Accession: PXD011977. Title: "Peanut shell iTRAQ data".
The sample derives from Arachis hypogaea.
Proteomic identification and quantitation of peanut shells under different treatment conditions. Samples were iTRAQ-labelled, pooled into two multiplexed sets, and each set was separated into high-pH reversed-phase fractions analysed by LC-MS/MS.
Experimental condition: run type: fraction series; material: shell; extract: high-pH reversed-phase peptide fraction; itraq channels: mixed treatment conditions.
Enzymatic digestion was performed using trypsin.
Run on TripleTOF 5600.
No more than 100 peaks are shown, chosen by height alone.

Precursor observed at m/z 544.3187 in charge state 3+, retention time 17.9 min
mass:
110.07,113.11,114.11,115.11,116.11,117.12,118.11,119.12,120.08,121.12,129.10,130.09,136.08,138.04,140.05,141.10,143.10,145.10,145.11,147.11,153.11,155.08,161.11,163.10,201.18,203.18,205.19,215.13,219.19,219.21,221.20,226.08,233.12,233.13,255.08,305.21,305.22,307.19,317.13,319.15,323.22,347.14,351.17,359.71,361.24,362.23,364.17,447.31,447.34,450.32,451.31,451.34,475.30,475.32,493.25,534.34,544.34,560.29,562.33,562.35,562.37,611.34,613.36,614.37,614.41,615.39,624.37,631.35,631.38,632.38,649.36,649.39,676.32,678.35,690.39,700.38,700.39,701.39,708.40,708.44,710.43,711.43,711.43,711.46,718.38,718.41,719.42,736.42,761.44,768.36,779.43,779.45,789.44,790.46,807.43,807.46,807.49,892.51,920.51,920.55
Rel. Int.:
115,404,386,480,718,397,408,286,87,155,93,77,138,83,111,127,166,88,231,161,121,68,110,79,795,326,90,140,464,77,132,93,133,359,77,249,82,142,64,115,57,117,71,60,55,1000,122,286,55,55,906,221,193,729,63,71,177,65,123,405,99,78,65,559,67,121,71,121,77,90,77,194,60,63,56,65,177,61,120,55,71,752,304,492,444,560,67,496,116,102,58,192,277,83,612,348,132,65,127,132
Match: [iTRAQ8plex]-GISSSALPYK[iTRAQ8plex] 99%
Modifications: an iTRAQ 8-plex tag on the N-terminus and an iTRAQ 8-plex tag on K10 | Theoretical neutral mass: 1629.9551 Da | Error: -12.8 ppm | Cleavages seen: 9 of 9 | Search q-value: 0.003
Assignments: b1 (362.23), y1 (451.31), b2 (475.32), tag reporter (116.11), b5-H2O (718.41), y2 (614.37), b5 (736.42), tag reporter (115.11), tag reporter (118.11), b3 (562.35), tag reporter (113.11), tag reporter (117.12), tag reporter (114.11), b6 (807.46), y3 (711.43), tag reporter (119.12), a2 (447.31), b6-H2O (789.44), b4 (649.39), tag reporter (121.12), immonium Y (136.08), y4-NH3 (807.49), b7 (920.55), b4-H2O (631.38)